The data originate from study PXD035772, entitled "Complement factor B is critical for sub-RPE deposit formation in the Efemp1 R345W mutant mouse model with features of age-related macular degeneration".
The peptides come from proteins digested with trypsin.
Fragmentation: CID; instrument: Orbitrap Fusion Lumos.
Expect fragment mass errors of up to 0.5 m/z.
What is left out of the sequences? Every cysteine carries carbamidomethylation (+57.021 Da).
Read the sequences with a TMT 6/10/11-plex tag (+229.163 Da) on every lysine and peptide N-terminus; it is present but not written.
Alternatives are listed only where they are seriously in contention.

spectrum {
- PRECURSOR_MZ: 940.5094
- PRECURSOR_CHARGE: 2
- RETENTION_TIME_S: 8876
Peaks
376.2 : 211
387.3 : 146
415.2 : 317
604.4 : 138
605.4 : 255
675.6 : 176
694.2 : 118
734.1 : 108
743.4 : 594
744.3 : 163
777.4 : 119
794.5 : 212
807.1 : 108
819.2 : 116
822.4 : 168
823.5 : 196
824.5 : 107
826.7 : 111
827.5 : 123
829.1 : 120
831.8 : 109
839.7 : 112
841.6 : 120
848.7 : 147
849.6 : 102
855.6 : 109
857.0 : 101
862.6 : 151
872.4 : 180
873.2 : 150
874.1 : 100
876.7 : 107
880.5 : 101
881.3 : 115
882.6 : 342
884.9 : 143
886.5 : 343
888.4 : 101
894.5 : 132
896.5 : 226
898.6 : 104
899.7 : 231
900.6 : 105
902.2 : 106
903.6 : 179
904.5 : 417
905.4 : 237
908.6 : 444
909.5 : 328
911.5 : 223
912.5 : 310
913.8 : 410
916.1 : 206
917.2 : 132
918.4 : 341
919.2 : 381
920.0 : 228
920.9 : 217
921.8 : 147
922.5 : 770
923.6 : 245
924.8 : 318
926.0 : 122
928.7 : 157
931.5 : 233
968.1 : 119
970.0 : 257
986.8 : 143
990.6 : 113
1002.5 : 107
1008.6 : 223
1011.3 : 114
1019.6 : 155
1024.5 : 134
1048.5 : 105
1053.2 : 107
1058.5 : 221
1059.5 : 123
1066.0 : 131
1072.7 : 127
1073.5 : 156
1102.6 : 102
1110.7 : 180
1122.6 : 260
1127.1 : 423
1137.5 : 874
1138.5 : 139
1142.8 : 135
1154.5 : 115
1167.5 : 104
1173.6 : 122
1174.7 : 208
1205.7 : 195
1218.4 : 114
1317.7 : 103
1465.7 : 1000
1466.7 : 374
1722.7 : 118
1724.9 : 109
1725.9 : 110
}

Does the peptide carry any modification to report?
No.

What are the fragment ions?
- 743.4: y7
- 872.4: y8
- 1058.5: y10
- 1205.7: y11
- 1465.7: y13
- 415.2: b2
- 822.4: b5
- 1008.6: b7
- 1137.5: b8
- 990.6: b7-H2O
- 1317.7: b10-H2O
- 881.3: a6
- 387.3: y3 or a2
- 931.5: prec-H2O^2
- 744.3: y7 iso1
- 1059.5: y10 iso1
- 1138.5: b8 iso1
- 1466.7: y13 iso1

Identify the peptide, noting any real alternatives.
- GQPYFSVEPTTGVIR (99%)

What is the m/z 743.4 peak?
For m/z 743.4, the assignment is y7: the last 7 residues (PTTGVIR), charge 1+.

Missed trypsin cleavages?
No missed cleavages.